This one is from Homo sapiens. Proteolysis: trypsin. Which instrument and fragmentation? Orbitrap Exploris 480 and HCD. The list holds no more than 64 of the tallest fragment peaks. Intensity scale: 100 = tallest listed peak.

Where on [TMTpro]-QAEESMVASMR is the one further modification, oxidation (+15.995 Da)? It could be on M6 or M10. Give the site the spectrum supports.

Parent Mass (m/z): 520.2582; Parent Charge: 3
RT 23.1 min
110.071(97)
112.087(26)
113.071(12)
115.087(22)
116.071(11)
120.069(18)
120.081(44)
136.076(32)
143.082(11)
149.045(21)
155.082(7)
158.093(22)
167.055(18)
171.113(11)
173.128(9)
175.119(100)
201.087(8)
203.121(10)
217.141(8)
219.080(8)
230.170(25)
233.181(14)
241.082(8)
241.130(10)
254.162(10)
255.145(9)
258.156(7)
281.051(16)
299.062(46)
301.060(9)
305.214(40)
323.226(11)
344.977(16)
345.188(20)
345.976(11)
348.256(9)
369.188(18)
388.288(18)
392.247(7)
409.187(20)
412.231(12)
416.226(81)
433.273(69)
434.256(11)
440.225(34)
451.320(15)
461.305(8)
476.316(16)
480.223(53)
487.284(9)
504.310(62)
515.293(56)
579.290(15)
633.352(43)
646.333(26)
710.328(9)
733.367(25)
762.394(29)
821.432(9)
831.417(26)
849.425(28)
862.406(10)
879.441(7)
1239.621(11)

y3 at 409.187, y4 at 480.223 and y5 at 579.290 can be explained by M10 but not by M6. [TMTpro]-QAEESMVASM[Oxidation]R, modified at M10.

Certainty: secure
Marked peaks:
175.119	y1
416.226	y4-CH4SO
433.273	b1
504.310	b2
515.293	y5-CH4SO
480.223	y4
633.352	b3
305.214	whole tag
762.394	b4
849.425	b5
646.333	y6-CH4SO
112.087	imm R-NH3
831.417	b5-H2O
733.367	y7-CH4SO
158.093	y1-NH3
345.188	y3-CH4SO
409.187	y3
476.316	a2
579.290	y5
862.406	y8-CH4SO
821.432	a5
487.284	b2-NH3
710.328	y6
258.156	y2-CH4SO